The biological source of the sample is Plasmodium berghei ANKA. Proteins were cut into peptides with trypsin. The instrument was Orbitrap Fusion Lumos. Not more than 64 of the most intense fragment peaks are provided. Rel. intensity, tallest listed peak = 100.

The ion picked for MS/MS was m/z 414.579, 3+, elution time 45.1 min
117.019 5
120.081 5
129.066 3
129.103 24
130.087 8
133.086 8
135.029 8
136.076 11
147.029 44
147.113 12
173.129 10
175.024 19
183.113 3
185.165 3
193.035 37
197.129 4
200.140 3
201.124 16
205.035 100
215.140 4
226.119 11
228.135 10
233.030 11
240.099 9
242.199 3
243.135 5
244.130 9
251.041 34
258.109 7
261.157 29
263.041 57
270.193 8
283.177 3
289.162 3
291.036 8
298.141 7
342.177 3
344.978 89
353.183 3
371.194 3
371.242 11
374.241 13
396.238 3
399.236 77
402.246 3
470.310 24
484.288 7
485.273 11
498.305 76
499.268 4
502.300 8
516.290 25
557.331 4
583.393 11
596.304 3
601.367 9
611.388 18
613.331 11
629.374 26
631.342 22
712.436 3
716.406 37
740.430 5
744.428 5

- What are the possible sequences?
  RIEVLEQINK (confidence 99%)

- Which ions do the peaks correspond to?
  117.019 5 unknown
120.081 5 unknown
129.066 3 unknown
129.103 24 y1-H2O
130.087 8 y1-NH3
133.086 8 unknown
135.029 8 unknown
136.076 11 unknown
147.029 44 unknown
147.113 12 y1
173.129 10 unknown
175.024 19 unknown
183.113 3 unknown
185.165 3 unknown
193.035 37 unknown
197.129 4 unknown
200.140 3 unknown
201.124 16 unknown
205.035 100 unknown
215.140 4 unknown
226.119 11 unknown
228.135 10 unknown
233.030 11 unknown
240.099 9 unknown
242.199 3 a2
243.135 5 unknown
244.130 9 y2-NH3
251.041 34 unknown
258.109 7 unknown
261.157 29 y2
263.041 57 unknown
270.193 8 b2
283.177 3 unknown
289.162 3 unknown
291.036 8 unknown
298.141 7 unknown
342.177 3 unknown
344.978 89 unknown
353.183 3 int(LEQ-H2O)
371.194 3 int(LEQ)
371.242 11 a3
374.241 13 y3
396.238 3 unknown
399.236 77 b3
402.246 3 unknown
470.310 24 a4
484.288 7 y4-H2O
485.273 11 y4-NH3
498.305 76 b4
499.268 4 unknown
502.300 8 y4
516.290 25 unknown
557.331 4 unknown
583.393 11 a5
596.304 3 unknown
601.367 9 unknown
611.388 18 b5
613.331 11 y5-H2O
629.374 26 unknown
631.342 22 y5
712.436 3 a6
716.406 37 unknown
740.430 5 b6
744.428 5 y6

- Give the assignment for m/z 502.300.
  The peak at m/z 502.300 is y4: the last 4 residues (QINK), charge 1+.